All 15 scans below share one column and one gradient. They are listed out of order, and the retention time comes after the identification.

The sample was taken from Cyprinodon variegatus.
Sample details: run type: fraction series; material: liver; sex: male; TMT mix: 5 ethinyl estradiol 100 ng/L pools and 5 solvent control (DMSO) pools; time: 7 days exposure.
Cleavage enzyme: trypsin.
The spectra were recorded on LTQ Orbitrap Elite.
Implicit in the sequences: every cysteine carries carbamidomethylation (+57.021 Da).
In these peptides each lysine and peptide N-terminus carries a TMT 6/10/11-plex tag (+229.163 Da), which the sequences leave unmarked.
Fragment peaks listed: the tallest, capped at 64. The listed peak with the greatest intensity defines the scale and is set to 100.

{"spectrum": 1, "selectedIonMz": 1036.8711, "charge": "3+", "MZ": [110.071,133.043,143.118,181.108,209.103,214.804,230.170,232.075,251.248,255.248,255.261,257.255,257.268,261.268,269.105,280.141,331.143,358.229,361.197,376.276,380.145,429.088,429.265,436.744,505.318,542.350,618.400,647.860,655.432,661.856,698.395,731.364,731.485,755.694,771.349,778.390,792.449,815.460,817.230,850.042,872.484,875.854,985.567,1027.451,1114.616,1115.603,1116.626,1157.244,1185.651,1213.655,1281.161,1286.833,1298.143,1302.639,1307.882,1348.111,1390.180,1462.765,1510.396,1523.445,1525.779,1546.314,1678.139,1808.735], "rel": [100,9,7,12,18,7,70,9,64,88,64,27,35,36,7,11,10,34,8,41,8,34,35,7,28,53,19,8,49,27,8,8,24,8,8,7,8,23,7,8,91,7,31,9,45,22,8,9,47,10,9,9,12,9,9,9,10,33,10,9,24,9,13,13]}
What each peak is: 376.276 y1; 505.318 y2; 618.400 y3; 731.485 y4; 358.229 b1; 429.265 b2; 542.350 b3; 655.432 b4; 815.460 b5; 872.484 b6; 985.567 b7; 1114.616 b8; 1185.651 b9; 661.856 b10(2+); 1302.639 b21(2+); 181.108 int(AH-CO); 209.103 int(AH); 232.075 int(AC); 280.141 int(AHA); 331.143 int(LCG); 380.145 int(TYD); 110.071 Imm-H; 133.043 Imm-C(cam); 230.170 intact tag
Peptide matches:
1. QAILCGIEAHACIACTTYDLLEK	0.99
Recorded at 163.1 min

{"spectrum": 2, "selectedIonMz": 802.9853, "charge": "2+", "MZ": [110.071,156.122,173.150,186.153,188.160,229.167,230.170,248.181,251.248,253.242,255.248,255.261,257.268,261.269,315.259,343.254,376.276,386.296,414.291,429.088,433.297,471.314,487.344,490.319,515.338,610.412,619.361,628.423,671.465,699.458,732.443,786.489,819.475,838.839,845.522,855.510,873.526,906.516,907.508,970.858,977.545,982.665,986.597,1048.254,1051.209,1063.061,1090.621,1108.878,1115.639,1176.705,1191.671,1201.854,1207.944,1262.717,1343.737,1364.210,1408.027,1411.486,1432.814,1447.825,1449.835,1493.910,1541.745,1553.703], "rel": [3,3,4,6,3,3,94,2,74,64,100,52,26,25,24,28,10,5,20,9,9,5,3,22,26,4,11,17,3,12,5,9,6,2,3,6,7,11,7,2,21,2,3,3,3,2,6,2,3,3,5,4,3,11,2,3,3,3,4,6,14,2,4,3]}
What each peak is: 376.276 y1; 433.297 y2; 490.319 y3; 619.361 y4; 732.443 y5; 819.475 y6; 906.516 y7; 977.545 y8; 1090.621 y9; 1191.671 y10; 1262.717 y11; 343.254 b1; 414.291 b2; 515.338 b3; 628.423 b4; 699.458 b5; 786.489 b6; 873.526 b7; 986.597 b8; 1115.639 b9; 610.412 b4-H2O; 855.510 b7-H2O; 315.259 a1; 386.296 a2; 487.344 a3; 671.465 a5; 230.170 intact tag
Peptide matches:
1. IATLASSLEGGK	0.99
Recorded at 130.2 min

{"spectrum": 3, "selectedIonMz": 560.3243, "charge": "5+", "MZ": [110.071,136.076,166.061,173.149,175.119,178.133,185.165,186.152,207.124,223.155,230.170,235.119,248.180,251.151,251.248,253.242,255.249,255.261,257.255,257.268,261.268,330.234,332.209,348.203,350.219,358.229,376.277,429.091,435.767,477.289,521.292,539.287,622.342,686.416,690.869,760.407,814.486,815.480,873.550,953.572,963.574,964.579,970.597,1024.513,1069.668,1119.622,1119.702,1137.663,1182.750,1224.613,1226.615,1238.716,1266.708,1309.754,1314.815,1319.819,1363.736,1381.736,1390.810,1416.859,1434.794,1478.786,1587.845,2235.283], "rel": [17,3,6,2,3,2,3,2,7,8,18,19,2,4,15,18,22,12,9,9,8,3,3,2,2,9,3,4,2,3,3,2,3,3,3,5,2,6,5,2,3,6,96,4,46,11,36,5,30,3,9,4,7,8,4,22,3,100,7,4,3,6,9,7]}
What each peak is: 175.119 y1; 178.133 y2(3+); 873.550 y6; 970.597 y7; 1069.668 y8; 1182.750 y9; 1319.819 y10; 1416.859 y11; 358.229 b1; 521.292 b2; 622.342 b3; 1137.663 b6; 1266.708 b7; 1381.736 b8; 1478.786 b9; 539.287 b10(3+); 686.416 y4-NH3; 953.572 y7-NH3; 477.289 y7-NH3(2+); 1363.736 b8-H2O; 330.234 a1; 1238.716 a7; 207.124 int(PH-CO); 223.155 int(HI-CO); 235.119 int(PH); 251.151 int(HI); 348.203 int(PHI); 350.219 int(HIV); 110.071 Imm-H; 136.076 Imm-Y; 230.170 intact tag
Peptide matches:
1. QYTGTKEDPHIVPGIGNKR	0.99
Recorded at 78.0 min

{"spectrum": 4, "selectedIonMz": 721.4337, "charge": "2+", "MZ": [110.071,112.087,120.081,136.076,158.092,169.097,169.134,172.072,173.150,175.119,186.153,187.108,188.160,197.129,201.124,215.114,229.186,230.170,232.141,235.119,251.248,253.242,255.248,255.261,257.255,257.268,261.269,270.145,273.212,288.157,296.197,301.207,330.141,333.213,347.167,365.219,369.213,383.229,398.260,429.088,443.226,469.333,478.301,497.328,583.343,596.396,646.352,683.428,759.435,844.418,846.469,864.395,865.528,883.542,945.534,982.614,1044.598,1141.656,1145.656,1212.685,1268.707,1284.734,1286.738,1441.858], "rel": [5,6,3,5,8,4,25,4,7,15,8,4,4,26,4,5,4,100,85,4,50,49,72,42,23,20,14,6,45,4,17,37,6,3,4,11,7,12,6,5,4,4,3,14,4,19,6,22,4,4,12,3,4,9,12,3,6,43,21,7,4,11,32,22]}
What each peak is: 175.119 y1; 232.141 y2; 347.167 y3; 646.352 y6; 759.435 y7; 846.469 y8; 945.534 y9; 1044.598 y10; 1141.656 y11; 301.207 b1; 398.260 b2; 497.328 b3; 596.396 b4; 683.428 b5; 883.542 b7; 982.614 b8; 158.092 y1-NH3; 215.114 y2-NH3; 330.141 y3-NH3; 443.226 y4-NH3; 865.528 b7-H2O; 273.212 a1; 469.333 a3; 1441.858 precursor; 270.145 int(SIS-H2O); 288.157 int(SIS); 296.197 int(PVV); 383.229 int(PVVS); 583.343 int(PVVSIS); 112.087 Imm-R-NH3; 230.170 intact tag
Peptide matches:
1. APVVSISVLDGR	0.99
Recorded at 127.2 min

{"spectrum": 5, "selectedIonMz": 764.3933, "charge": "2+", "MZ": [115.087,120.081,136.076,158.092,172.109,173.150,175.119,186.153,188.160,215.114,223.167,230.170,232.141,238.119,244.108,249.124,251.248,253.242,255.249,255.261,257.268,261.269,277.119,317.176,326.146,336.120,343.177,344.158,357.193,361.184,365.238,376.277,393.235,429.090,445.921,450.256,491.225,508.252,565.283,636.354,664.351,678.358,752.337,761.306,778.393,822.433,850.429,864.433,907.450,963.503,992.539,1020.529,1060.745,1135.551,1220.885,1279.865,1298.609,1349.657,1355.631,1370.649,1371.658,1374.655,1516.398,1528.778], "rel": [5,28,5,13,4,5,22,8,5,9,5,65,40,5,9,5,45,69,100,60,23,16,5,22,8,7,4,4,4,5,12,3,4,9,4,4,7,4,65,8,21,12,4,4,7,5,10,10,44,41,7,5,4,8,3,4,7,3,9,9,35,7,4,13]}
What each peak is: 175.119 y1; 232.141 y2; 361.184 y3; 508.252 y4; 678.358 y6; 864.433 y7; 963.503 y8; 1135.551 y10; 393.235 b1; 450.256 b2; 565.283 b3; 664.351 b4; 850.429 b5; 907.450 b6; 1020.529 b7; 158.092 y1-NH3; 215.114 y2-NH3; 343.177 y3-H2O; 344.158 y3-NH3; 491.225 y4-NH3; 365.238 a1; 636.354 a4; 822.433 a5; 992.539 a7; 357.193 int(WGL); 120.081 Imm-F; 136.076 Imm-Y; 230.170 intact tag
Peptide matches:
1. YGDVWGLFEGR	0.99
Recorded at 163.5 min

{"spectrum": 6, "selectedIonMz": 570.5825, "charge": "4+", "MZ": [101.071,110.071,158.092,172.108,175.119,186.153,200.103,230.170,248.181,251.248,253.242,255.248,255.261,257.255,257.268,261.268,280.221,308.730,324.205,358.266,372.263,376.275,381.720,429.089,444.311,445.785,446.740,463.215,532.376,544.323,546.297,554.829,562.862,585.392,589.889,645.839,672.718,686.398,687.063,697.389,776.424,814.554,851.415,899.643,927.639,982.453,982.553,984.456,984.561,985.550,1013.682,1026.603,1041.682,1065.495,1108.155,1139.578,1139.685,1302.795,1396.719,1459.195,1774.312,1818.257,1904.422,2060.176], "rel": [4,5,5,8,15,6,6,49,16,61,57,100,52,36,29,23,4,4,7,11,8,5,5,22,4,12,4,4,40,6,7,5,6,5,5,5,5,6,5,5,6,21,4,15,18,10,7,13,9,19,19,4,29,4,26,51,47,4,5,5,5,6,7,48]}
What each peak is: 175.119 y1; 532.376 y2; 324.205 y3(2+); 381.720 y4(2+); 546.297 y7(2+); 372.263 b3(2+); 814.554 b4; 927.639 b5; 1041.682 b6; 158.092 y1-NH3; 899.643 a5; 1013.682 a6; 230.170 intact tag
Peptide matches:
1. KGVAINM[+15.9949]VTEDDKR	0.99
Recorded at 71.2 min

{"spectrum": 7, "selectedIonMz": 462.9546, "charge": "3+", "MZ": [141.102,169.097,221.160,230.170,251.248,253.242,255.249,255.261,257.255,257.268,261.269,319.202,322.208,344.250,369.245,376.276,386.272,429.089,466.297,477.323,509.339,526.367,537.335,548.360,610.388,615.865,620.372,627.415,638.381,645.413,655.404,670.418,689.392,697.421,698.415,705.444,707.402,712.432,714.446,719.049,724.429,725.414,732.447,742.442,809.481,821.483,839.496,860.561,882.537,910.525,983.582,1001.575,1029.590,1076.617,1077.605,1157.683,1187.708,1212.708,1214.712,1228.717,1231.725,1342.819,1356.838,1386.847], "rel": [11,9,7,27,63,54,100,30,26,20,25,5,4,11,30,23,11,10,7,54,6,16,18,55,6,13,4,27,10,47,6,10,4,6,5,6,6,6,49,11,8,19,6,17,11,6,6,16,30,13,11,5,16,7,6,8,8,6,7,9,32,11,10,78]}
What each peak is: 376.276 y1; 477.323 y2; 548.360 y3; 645.413 y4; 732.447 y5; 1001.575 y8; 386.272 b1; 655.404 b4; 742.442 b5; 839.496 b6; 910.525 b7; 983.582 y8-H2O; 466.297 b2-NH3; 537.335 b3-NH3; 638.381 b4-NH3; 319.202 b4-H2O(2+); 724.429 b5-H2O; 725.414 b5-NH3; 821.483 b6-H2O; 526.367 a3; 627.415 a4; 714.446 a5; 882.537 a7; 1386.847 precursor; 230.170 intact tag
Peptide matches:
1. RPATSPATK	0.99
Recorded at 38.4 min

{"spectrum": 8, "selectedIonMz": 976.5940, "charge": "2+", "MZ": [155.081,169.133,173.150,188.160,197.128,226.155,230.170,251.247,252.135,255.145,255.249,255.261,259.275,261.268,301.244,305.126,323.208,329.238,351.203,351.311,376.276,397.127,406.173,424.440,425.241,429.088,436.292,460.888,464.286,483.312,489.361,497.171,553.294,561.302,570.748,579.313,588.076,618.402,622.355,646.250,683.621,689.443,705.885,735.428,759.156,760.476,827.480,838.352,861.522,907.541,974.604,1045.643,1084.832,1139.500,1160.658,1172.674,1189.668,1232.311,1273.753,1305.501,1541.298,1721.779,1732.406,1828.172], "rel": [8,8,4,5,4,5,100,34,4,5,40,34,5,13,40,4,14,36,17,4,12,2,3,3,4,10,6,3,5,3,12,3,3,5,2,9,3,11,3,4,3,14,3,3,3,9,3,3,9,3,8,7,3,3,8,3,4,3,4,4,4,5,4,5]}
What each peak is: 376.276 y1; 489.361 y2; 618.402 y3; 689.443 y4; 760.476 y5; 861.522 y6; 974.604 y7; 1045.643 y8; 1160.658 y9; 1273.753 y10; 329.238 b1; 483.312 b3; 907.541 b7; 301.244 a1; 252.135 int(PGP); 351.203 int(PGPV); 425.241 int(PVLD); 464.286 int(PGPVL); 579.313 int(PGPVLD); 230.170 intact tag
Peptide matches:
1. VPGPVLDALTAAELK	0.99
Recorded at 174.0 min

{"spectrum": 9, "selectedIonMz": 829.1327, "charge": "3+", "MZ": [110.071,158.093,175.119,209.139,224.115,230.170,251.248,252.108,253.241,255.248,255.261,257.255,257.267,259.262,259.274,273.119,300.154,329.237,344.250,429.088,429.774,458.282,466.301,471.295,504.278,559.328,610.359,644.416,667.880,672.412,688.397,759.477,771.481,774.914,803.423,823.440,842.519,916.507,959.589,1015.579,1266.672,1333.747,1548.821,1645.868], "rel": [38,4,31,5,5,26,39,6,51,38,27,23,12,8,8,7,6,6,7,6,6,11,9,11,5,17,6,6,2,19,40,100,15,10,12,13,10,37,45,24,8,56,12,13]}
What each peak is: 175.119 y1; 504.278 y4; 688.397 y6; 803.423 y7; 916.507 y8; 1015.579 y9; 1266.672 y11; 759.477 b3; 429.774 b4(2+); 959.589 b5; 610.359 b7(2+); 1333.747 b8; 158.093 y1-NH3; 273.119 y2-NH3; 471.295 b5-H2O(2+); 224.115 int(NH-CO); 252.108 int(NH); 300.154 int(LDA); 110.071 Imm-H; 230.170 intact tag
Peptide matches:
1. KGDVTPYNHVLDALTLDR	0.99
Recorded at 124.3 min

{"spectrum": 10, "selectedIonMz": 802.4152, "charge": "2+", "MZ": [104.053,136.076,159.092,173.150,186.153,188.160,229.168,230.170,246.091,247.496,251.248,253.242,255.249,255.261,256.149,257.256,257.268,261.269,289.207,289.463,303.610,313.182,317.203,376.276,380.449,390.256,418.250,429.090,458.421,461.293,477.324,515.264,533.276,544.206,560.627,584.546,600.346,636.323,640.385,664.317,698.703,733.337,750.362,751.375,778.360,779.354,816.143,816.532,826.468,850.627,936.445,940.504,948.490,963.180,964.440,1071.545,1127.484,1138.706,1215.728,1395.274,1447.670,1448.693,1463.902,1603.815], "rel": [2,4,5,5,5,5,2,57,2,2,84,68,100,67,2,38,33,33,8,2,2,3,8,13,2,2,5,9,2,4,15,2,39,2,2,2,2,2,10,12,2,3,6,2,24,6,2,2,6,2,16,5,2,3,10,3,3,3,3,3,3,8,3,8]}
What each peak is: 376.276 y1; 477.324 y2; 640.385 y3; 826.468 y4; 940.504 y5; 1071.545 y6; 317.203 b1; 418.250 b2; 533.276 b3; 664.317 b4; 778.360 b5; 964.440 b6; 515.264 b3-H2O; 289.207 a1; 390.256 a2; 636.323 a4; 750.362 a5; 936.445 a6; 1603.815 precursor; 104.053 Imm-M; 136.076 Imm-Y; 159.092 Imm-W; 230.170 intact tag
Peptide matches:
1. STDMNWYTK	0.99
Recorded at 107.8 min

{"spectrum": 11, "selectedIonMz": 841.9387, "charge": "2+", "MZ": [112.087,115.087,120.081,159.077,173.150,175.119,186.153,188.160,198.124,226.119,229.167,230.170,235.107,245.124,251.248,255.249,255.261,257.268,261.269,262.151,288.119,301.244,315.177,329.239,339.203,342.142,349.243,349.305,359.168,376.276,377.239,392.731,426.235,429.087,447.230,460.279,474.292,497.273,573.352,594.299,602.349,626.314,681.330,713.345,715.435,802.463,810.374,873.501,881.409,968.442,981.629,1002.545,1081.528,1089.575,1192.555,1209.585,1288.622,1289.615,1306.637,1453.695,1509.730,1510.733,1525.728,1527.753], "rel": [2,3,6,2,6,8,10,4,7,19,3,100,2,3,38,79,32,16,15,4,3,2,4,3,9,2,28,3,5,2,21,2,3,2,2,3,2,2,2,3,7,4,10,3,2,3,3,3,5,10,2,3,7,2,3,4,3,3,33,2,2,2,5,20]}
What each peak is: 175.119 y1; 262.151 y2; 447.230 y4; 594.299 y5; 681.330 y6; 810.374 y7; 881.409 y8; 968.442 y9; 1081.528 y10; 1209.585 y11; 1306.637 y12; 377.239 b1; 474.292 b2; 602.349 b3; 715.435 b4; 802.463 b5; 873.501 b6; 1002.545 b7; 1089.575 b8; 245.124 y2-NH3; 359.168 y3-NH3; 1192.555 y11-NH3; 1288.622 y12-H2O; 1289.615 y12-NH3; 349.243 a1; 288.119 int(SAE); 339.203 int(PQL); 426.235 int(PQLS); 497.273 int(PQLSA); 626.314 int(PQLSAE); 112.087 Imm-R-NH3; 120.081 Imm-F; 230.170 intact tag
Peptide matches:
1. FPQLSAESFANSR	0.99
Recorded at 126.6 min

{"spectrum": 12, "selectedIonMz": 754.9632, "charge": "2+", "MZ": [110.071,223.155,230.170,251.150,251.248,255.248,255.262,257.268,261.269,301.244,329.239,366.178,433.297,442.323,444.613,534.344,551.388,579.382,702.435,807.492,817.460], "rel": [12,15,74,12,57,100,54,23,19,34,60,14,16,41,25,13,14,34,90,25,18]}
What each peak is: 433.297 y2; 534.344 y3; 702.435 y5; 817.460 y6; 329.239 b1; 442.323 b2; 579.382 b3; 807.492 b5; 301.244 a1; 551.388 a3; 223.155 int(IH-CO); 251.150 int(IH); 366.178 int(HID); 110.071 Imm-H; 230.170 intact tag
Peptide matches:
1. VIHIDPATGK	0.99
Recorded at 86.7 min

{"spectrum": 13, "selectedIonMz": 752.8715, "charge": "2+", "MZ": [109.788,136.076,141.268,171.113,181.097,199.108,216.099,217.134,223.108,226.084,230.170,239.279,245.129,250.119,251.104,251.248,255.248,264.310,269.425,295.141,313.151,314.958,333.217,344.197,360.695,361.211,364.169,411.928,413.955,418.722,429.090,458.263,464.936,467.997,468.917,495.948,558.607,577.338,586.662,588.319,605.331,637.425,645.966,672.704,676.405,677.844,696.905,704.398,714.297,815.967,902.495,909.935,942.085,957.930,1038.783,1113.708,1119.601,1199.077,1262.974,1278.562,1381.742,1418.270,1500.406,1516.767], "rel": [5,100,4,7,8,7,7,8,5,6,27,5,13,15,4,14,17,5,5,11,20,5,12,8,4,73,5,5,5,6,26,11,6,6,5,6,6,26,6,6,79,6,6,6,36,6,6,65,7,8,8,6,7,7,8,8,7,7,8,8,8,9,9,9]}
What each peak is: 361.211 b1; 458.263 b2; 605.331 b3; 704.398 b4; 902.495 b6; 333.217 a1; 577.338 a3; 676.405 a4; 171.113 int(PT-CO); 181.097 int(PT-H2O); 199.108 int(PT); 216.099 int(TN); 217.134 int(PF-CO); 223.108 int(YS-CO); 245.129 int(PF); 251.104 int(YS); 295.141 int(PTN-H2O); 313.151 int(PTN); 344.197 int(PFV); 136.076 Imm-Y; 230.170 intact tag
Peptide matches:
1. MPFVPTNYYSG	0.90
Recorded at 160.5 min

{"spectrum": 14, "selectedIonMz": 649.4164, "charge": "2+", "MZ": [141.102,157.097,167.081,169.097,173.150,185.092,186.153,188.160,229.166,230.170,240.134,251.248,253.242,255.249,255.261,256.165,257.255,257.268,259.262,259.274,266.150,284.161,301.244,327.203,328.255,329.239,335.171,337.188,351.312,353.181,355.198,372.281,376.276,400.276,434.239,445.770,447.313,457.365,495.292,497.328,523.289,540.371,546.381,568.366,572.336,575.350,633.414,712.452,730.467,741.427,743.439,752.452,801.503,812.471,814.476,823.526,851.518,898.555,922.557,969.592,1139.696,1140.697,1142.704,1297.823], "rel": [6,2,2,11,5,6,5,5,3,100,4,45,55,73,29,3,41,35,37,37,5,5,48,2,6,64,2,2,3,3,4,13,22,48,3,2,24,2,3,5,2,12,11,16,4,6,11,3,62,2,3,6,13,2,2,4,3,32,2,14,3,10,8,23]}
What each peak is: 376.276 y1; 447.313 y2; 546.381 y3; 633.414 y4; 730.467 y5; 801.503 y6; 898.555 y7; 969.592 y8; 329.239 b1; 400.276 b2; 497.328 b3; 568.366 b4; 752.452 b6; 851.518 b7; 922.557 b8; 712.452 y5-H2O; 301.244 a1; 372.281 a2; 540.371 a4; 823.526 a7; 1297.823 precursor; 240.134 int(APA); 266.150 int(PAP); 284.161 int(PSV); 337.188 int(APAP); 353.181 int(PAPS); 355.198 int(APSV); 523.289 int(PAPSVA); 230.170 intact tag
Peptide matches:
1. VAPAPSVAK	0.99
Recorded at 77.2 min

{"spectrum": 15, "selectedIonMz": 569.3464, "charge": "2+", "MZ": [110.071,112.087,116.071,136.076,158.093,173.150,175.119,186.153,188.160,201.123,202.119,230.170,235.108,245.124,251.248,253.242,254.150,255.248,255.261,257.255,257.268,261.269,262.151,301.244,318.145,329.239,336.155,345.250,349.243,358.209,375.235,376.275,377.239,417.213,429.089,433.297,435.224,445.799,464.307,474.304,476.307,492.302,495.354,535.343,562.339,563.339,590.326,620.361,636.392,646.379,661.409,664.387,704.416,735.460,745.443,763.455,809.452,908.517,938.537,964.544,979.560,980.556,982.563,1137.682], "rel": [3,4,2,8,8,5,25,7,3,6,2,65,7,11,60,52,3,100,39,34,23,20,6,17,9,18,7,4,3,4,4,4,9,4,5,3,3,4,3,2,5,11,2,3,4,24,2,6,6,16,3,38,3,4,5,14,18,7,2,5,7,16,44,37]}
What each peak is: 175.119 y1; 262.151 y2; 375.235 y3; 474.304 y4; 809.452 y7; 329.239 b1; 492.302 b2; 563.339 b3; 664.387 b4; 763.455 b5; 158.093 y1-NH3; 245.124 y2-NH3; 358.209 y3-NH3; 745.443 b5-H2O; 301.244 a1; 464.307 a2; 535.343 a3; 636.392 a4; 735.460 a5; 1137.682 precursor; 318.145 int(YAT-H2O); 336.155 int(YAT); 435.224 int(YATV); 112.087 Imm-R-NH3; 136.076 Imm-Y; 230.170 intact tag
Peptide matches:
1. VYATVLSR	0.99
Recorded at 94.9 min